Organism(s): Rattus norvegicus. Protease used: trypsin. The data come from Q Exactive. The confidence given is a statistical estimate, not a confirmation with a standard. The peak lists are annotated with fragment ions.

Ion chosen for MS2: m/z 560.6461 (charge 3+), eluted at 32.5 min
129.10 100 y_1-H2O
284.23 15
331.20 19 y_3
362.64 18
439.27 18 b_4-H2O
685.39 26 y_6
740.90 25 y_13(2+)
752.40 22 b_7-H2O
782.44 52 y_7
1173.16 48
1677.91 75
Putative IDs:
- KAKEPSEKPPEKPSK [good]
Elemental formula: C74H126N20O24
Mass error: -5.3 ppm
Explained intensity: 63%
Cleavages seen: 4 of 14
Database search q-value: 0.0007
Measured neutral mass: 1678.916 Da
Residues the ladder does not order: K1-A2, K3-K8, P10-K12, P13-K15